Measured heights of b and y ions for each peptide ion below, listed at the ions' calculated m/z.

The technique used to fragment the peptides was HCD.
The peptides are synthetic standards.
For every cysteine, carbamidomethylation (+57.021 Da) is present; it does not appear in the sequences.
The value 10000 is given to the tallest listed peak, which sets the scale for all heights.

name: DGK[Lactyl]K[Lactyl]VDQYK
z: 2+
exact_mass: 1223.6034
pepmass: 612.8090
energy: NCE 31
373.172 = 10000 b3
852.446 = 9492 y6
652.330 = 7915 y5
553.262 = 6270 y4
147.113 = 4229 y1
310.176 = 4050 y2
526.785 = 1959 y7(2+)
438.235 = 1708 y3
573.288 = 1558 b4
426.727 = 1063 y6(2+)
173.056 = 967 b2
1052.562 = 659 y7
672.356 = 523 b5
787.383 = 121 b6
915.442 = 55 b7
1078.505 = 29 b8

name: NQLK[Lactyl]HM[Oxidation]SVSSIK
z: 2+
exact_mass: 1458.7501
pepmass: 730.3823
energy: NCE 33
243.109 = 10000 b2
356.193 = 4971 b3
904.456 = 4753 y8
147.113 = 3857 y1
1104.572 = 3208 y9
434.261 = 2520 y4
1217.656 = 2291 y10
620.361 = 1897 y6
767.397 = 1860 y7
260.197 = 1646 y2
693.368 = 1545 b5
347.229 = 1517 y3
556.309 = 1469 b4
609.332 = 1179 y10(2+)
1026.504 = 941 b8
552.790 = 884 y9(2+)
464.221 = 723 b7(2+)
533.329 = 661 y5
452.731 = 546 y8(2+)
927.435 = 529 b7
513.755 = 509 b8(2+)
1200.568 = 483 b10
1113.536 = 444 b9
557.271 = 400 b9(2+)
673.361 = 356 y11(2+)
1313.652 = 311 b11
600.788 = 243 b10(2+)

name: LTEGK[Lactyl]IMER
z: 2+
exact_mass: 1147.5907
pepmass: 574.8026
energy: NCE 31
934.466 = 10000 y7
805.424 = 8398 y6
215.139 = 4319 b2
1035.514 = 4182 y8
548.286 = 4121 y4
435.202 = 4055 y3
175.119 = 3008 y1
304.162 = 1720 y2
748.402 = 1151 y5
518.261 = 837 y8(2+)
601.319 = 771 b5
374.705 = 467 y5(2+)
467.737 = 264 y7(2+)
403.215 = 215 y6(2+)
401.203 = 160 b4
845.444 = 45 b7

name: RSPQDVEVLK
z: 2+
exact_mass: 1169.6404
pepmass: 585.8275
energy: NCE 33
812.390 = 10000 b7
911.458 = 8906 b8
147.113 = 6777 y1
584.279 = 5552 b5
1024.542 = 4441 b9
260.197 = 4158 y2
683.347 = 2502 b6
359.265 = 1514 y3
587.376 = 1479 y5
342.177 = 1158 b6(2+)
406.698 = 1011 b7(2+)
469.252 = 676 b4
488.308 = 483 y4
244.140 = 403 b2
292.643 = 395 b5(2+)
456.233 = 248 b8(2+)

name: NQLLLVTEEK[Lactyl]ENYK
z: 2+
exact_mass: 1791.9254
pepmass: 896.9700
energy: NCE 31
243.109 = 10000 b2
356.193 = 9380 b3
1112.511 = 2927 y8
1324.663 = 2343 y10
469.277 = 2322 b4
1211.579 = 2297 y9
753.378 = 2009 y5
147.113 = 1450 y1
424.219 = 1368 y3
1437.747 = 1087 y11
553.262 = 978 y4
582.361 = 836 b5
1011.463 = 703 y7
882.420 = 648 y6
310.176 = 578 y2
681.429 = 424 b6
1550.831 = 384 y12
1040.562 = 354 b9
742.386 = 195 b12(2+)
839.949 = 138 y13(2+)
1369.721 = 129 b11
506.235 = 119 y7(2+)
685.364 = 114 b11(2+)